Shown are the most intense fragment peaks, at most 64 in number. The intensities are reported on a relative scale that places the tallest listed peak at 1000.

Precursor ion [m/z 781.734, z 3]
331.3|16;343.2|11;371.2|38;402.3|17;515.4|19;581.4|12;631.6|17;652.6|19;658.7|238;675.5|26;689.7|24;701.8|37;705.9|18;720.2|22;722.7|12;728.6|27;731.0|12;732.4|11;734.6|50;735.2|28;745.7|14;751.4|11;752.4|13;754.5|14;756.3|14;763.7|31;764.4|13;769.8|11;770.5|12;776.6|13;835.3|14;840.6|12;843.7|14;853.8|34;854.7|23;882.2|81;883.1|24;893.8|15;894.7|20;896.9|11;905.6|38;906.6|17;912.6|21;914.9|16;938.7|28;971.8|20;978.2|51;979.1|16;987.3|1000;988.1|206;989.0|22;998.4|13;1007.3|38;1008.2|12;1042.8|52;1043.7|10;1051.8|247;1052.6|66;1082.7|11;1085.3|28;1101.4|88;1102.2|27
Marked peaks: y6 = 675.5 | y8 = 905.6 | y15^2 = 853.8 | y16^2 = 882.2 | y17^2 = 938.7 | y18^2 = 987.3 | y18^3 = 658.7 | y19^2 = 1051.8 | y20^2 = 1101.4 | b4 = 371.2 | b14^2 = 720.2 | b18^2 = 971.8 | b19^2 = 1007.3 | b21^2 = 1085.3 | y18-18^2 = 978.2 | y8 iso1 = 906.6
Possible peptides:
#1 AAVEPLGSEEVKDLETC[Carbamidomethyl]LAGVR - confident, 99%
Modified residues: carbamidomethylation on C17
Monoisotopic mass: 2342.1788 Da
Matched intensity: 65%
Cleavages seen: 11 of 21
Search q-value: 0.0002
Observed mass: 2342.180 Da
Stretches of unproven order: S8-L14, E15-T16, C17-L18, G20-V21

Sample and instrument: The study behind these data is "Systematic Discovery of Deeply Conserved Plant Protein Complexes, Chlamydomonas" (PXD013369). The specimen is from Chlamydomonas reinhardtii. Sample conditions: run type: fraction series; strain: UTEX 2337 (cell wall-less); material: whole cells; extract: nuclear extract (CelLytic PN kit); method: size exclusion fractionation (BioSep-SEC-s4000), Orbitrap Fusion; fraction: 27. Protease: trypsin. Fragment masses are of low resolution, good to about 0.5 m/z.